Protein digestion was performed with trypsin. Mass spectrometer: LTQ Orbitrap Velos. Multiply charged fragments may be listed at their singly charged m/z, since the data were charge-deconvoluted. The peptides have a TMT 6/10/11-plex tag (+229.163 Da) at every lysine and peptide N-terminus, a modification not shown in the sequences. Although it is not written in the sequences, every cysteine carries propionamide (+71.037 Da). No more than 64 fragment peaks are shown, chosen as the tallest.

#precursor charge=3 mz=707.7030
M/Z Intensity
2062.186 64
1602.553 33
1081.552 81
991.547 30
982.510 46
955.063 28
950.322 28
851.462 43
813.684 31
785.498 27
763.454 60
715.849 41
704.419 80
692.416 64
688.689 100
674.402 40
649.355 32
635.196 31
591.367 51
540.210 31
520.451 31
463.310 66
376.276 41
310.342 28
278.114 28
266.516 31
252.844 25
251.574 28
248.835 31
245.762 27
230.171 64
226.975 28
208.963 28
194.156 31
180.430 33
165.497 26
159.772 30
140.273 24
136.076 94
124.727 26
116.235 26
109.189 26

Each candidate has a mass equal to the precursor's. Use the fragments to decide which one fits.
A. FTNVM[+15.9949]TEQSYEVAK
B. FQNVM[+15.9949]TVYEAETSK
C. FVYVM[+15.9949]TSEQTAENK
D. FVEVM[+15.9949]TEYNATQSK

Selected: D, FVEVM[+15.9949]TEYNATQSK. Matched b and y ion counts: 2 for A, 2 for B, 1 for C and 8 for D.

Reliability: almost certain
Peak identities:
136.076	Y immonium
1081.552	b7+
704.419	b4+
463.310	y2+
230.171	tag ion
692.416	y4+
763.454	y5+
591.367	y3+
851.462	b5+
376.276	y1+
674.402	y4-H2O+